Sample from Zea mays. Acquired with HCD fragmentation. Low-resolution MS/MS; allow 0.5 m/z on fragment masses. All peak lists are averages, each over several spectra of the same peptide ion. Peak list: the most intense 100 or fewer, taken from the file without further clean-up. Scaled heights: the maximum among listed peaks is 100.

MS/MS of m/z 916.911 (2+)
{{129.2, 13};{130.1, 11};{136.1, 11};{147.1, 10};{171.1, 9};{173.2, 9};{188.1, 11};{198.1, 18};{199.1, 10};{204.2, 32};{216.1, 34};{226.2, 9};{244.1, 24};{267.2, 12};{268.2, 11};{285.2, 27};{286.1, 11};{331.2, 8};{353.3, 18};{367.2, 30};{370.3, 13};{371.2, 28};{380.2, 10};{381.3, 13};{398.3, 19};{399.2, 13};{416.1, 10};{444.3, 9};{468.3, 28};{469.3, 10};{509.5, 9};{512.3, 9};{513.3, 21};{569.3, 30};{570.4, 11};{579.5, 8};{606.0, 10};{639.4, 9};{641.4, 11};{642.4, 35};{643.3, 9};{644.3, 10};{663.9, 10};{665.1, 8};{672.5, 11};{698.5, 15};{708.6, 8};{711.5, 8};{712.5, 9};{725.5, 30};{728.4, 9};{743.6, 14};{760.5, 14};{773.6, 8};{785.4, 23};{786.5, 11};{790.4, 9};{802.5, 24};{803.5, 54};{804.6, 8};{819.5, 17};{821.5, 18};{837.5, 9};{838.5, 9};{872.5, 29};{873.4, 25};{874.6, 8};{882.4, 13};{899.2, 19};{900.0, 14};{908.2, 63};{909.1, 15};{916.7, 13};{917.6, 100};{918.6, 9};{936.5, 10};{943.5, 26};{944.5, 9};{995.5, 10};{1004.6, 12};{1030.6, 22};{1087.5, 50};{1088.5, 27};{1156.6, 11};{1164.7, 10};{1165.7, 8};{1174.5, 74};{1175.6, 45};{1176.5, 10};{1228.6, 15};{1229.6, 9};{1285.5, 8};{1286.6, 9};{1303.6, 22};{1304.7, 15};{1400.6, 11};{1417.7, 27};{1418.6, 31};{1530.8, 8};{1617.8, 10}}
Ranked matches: {"QSSINESGSASSETTYGK": "secure, 99%"}
Modified residues: none
Calculated mass: 1831.8072 Da
Share of listed intensity explained: 54%
Bond coverage: 16 of 17
Order taken from the database: Q1-S2
Annotated peaks: 129.2 [y1-H2O] | 136.1 [Y immonium] | 147.1 [y1] | 188.1 [a2] | 198.1 [b2-H2O] | 204.2 [y2] | 216.1 [b2] | 285.2 [b3-H2O] | 367.2 [y3] | 398.3 [b4-H2O] | 468.3 [y4] | 469.3 [y4 M+1] | 512.3 [b5-H2O] | 513.3 [b5-NH3] | 569.3 [y5] | 570.4 [y5 M+1] | 641.4 [b6-H2O] | 642.4 [b6-NH3] | 643.3 [b6-NH3 M+1] | 698.5 [y6] | 728.4 [b7-H2O] | 785.4 [y7] | 786.5 [y7 M+1] | 803.5 [b8] | 804.6 [b8 M+1] | 872.5 [y8] | 908.2 [precursor-H2O++] | 943.5 [y9] | 944.5 [y9 M+1] | 1030.6 [y10] | 1087.5 [y11] | 1088.5 [y11 M+1] | 1156.6 [y12-H2O] | 1174.5 [y12] | 1175.6 [y12 M+1] | 1286.6 [y13-NH3] | 1303.6 [y13] | 1304.7 [y13 M+1] | 1400.6 [y14-NH3] | 1417.7 [y14] | 1530.8 [y15] | 1617.8 [y16]